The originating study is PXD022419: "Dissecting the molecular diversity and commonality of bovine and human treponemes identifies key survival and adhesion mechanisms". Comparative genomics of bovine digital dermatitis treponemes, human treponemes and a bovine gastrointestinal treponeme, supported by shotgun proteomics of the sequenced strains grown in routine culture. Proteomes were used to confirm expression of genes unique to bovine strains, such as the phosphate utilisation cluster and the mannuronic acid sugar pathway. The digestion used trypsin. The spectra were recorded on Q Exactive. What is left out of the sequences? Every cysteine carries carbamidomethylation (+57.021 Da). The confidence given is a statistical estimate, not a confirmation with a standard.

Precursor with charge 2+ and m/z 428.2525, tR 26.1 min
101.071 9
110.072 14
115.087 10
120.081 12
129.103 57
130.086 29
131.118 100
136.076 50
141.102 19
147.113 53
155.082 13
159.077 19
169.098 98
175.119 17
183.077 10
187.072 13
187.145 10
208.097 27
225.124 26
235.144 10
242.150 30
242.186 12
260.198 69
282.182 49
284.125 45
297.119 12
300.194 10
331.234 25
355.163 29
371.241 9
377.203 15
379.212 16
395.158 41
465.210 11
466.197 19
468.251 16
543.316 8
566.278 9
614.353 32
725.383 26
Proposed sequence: LQADPALK
Confidence in the match: almost certain, 99%
Runners-up: none in contention
Modifications: none; Calculated mass: 854.4862 Da; Error: +5.0 ppm; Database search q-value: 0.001; Protein match: Arginine--tRNA ligase (argS, A0AA87TEW0); Measured neutral mass: 854.490 Da
What each peak is: [(260.198, "y(2)"), (129.103, "y(1)-H2O"), (147.113, "y(1)"), (282.182, "int. PAL"), (284.125, "int. ADP"), (614.353, "y(6)"), (242.150, "b(2)"), (355.163, "int. ADPA"), (130.086, "y(1)-NH3"), (725.383, "y(7)-NH3"), (225.124, "b(2)-NH3"), (331.234, "y(3)"), (242.186, "y(2)-H2O"), (101.071, "Imm-Q"), (543.316, "y(5)")]